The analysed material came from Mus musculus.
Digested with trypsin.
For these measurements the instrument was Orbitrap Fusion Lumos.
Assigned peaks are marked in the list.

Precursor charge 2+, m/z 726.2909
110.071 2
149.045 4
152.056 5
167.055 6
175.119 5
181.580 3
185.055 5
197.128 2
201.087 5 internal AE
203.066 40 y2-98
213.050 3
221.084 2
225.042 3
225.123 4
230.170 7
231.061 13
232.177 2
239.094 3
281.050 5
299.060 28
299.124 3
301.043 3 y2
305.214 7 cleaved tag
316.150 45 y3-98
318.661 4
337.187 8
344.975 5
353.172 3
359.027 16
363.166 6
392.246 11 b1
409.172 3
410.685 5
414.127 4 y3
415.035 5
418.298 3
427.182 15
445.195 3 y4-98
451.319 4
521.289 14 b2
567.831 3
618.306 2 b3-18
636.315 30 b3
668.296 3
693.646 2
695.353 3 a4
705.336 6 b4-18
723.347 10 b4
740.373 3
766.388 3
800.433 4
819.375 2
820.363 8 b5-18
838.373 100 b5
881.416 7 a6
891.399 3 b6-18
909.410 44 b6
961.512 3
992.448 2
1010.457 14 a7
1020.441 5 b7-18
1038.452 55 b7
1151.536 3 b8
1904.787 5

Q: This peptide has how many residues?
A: The peptide has 10 residues.

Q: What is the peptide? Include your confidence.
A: (tmtpro)-SEDSDAELS(ph)D
Estimated probability: 0.99
Runners-up: none found

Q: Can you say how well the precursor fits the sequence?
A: Theory gives m/z 726.2909; the error is then -0.1 ppm.

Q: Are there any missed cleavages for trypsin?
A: There are none.